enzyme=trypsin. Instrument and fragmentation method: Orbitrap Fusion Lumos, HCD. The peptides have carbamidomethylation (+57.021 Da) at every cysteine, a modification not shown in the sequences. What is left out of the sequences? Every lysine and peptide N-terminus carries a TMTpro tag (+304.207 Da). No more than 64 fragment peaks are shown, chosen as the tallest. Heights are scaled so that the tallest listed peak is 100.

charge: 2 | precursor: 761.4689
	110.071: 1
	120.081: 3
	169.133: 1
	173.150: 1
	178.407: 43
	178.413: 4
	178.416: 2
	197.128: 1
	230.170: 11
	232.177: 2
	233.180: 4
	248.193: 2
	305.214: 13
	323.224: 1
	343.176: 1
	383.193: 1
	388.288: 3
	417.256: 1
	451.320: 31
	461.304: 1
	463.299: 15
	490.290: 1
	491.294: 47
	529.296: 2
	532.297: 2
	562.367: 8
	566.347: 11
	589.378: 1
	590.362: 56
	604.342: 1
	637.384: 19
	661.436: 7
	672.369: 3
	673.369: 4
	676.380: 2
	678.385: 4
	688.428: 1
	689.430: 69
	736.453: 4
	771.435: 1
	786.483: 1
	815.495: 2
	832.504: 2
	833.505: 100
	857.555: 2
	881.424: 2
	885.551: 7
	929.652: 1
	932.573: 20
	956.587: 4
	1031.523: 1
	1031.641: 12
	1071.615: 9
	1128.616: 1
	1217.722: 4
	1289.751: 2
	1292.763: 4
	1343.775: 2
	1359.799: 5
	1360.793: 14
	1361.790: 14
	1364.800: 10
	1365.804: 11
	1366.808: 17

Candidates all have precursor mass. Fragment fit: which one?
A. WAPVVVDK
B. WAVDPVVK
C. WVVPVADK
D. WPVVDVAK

C
How many b and y ions does each candidate match? 6 for A, 4 for B, 15 for C and 6 for D.

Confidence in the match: near certain
Fragment ions:
169.133	int(VP-CO)
197.128	int(VP)
305.214	tag ion
383.193	int(PVAD)
417.256	y5^2+
451.320	y1
463.299	a1
491.294	b1
562.367	a2
566.347	y2
590.362	b2
637.384	y3
661.436	a3
689.430	b3
736.453	y4
786.483	b4
815.495	y5-H2O
833.505	y5
857.555	a5
885.551	b5
932.573	y6
956.587	b6
1031.641	y7
1071.615	b7